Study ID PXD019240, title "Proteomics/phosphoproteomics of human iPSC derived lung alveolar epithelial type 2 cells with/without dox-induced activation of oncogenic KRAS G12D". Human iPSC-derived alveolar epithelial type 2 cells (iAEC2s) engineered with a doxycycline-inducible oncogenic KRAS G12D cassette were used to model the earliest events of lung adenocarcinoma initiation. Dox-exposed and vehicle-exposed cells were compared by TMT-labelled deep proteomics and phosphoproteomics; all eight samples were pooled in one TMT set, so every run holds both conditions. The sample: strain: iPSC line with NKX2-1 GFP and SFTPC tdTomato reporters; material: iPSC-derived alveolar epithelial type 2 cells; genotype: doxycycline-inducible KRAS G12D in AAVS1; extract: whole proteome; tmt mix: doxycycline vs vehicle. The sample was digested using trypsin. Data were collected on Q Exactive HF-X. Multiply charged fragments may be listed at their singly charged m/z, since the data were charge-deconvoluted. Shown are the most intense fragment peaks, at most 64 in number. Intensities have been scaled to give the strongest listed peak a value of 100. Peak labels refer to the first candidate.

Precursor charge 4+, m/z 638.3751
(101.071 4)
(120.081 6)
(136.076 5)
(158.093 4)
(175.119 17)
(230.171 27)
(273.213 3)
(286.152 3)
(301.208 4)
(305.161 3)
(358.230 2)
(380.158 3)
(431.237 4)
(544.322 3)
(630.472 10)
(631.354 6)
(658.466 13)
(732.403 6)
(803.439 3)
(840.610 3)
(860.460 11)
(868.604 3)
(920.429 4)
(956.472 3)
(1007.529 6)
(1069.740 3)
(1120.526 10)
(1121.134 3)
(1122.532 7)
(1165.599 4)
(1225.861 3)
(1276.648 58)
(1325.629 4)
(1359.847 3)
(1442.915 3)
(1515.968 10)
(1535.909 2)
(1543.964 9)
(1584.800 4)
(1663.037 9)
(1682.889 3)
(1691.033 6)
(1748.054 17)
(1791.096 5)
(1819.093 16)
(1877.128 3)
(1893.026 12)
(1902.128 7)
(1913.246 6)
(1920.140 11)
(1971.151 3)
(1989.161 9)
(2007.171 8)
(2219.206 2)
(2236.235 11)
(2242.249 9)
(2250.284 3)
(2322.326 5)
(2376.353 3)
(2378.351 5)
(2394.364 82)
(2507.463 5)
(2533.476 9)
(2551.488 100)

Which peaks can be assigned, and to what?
{"175.119": "y1 +R", "431.237": "y3 +QQ", "544.322": "y4 +L", "631.354": "y5 +S", "732.403": "y6 +T", "803.439": "y7 +A", "860.460": "y8 +G", "1007.529": "y9 +F", "1165.599": "y11 +GT", "1325.629": "y12 +C[Carbamidomethyl]", "1682.889": "y13 +K[TMT6plex]", "1893.026": "y15 +PI", "2250.284": "y16 +K[TMT6plex]", "301.208": "b1 +[TMT6plex]-A", "658.466": "b2 +K[TMT6plex]", "868.604": "b4 +PI", "1225.861": "b5 +K[TMT6plex]", "1442.915": "b7 +C[Carbamidomethyl]G", "1543.964": "b8 +T", "1691.033": "b9 +F", "1748.054": "b10 +G", "1819.093": "b11 +A", "1920.140": "b12 +T", "2007.171": "b13 +S", "2376.353": "b16 +LQQ", "158.093": "y1-17", "286.152": "y2-17", "1902.128": "b12-18", "1989.161": "b13-18", "273.213": "a1", "630.472": "a2", "840.610": "a4", "1515.968": "a8", "1663.037": "a9", "1791.096": "a11", "101.071": "Imm-Q", "120.081": "Imm-F", "230.171": "whole tag"}

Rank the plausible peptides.
[TMT6plex]-AK[TMT6plex]PIK[TMT6plex]C[Carbamidomethyl]GTFGATSLQQR 0.99

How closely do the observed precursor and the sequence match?
With a calculated m/z of 638.3753, the error comes to -0.3 ppm.

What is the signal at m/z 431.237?
The ion y3 gives the peak at m/z 431.237; it corresponds to the last 3 residues (QQR), charge 1+.

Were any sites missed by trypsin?
1: after K5.